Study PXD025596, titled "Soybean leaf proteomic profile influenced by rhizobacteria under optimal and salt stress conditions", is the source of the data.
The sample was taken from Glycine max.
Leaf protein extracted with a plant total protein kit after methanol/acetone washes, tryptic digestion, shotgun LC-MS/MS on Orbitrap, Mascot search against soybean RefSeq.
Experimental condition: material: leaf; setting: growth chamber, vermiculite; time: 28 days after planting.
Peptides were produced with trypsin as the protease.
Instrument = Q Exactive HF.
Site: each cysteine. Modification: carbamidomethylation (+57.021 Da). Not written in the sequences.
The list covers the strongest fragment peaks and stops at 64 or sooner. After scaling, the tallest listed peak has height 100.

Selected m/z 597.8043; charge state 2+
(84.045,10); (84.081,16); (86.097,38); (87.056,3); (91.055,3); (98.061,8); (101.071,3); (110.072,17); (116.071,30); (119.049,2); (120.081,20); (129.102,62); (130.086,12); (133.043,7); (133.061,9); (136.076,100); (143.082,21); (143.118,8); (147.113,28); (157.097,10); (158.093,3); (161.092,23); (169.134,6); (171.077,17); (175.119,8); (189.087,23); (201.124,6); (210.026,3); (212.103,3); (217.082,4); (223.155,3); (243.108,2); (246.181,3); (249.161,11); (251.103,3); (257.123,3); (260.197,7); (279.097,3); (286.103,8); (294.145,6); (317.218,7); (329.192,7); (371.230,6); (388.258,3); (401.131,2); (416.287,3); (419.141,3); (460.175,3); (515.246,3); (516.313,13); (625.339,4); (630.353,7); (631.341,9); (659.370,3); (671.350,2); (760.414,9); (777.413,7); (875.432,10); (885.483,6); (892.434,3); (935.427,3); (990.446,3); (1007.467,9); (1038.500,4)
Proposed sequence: GVYDTQDVAVK (confidence 99%)
PTMs: none
Elemental formula: C52H83N13O19
Share of listed intensity explained: 40%
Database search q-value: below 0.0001
Order taken from the database: G1-V2, Y3-D4, Q6-D7
Explained peaks:
84.045	imm(Q-NH3)
84.081	imm(K-NH3)
101.071	imm(Q)
129.102	a(2)
130.086	y(1)-NH3
136.076	imm(Y)
147.113	y(1)
157.097	b(2)
246.181	y(2)
317.218	y(3)
416.287	y(4)
659.370	y(6)
760.414	y(7)
1038.500	y(9)
Probably co-isolated: STDDFNGAQLK, 2+, precursor 598.29. Ions: b(2) 189.087, y(2) 260.197, y(3) 388.258, b(4) 419.141, y(5) 516.313, y(6) 630.353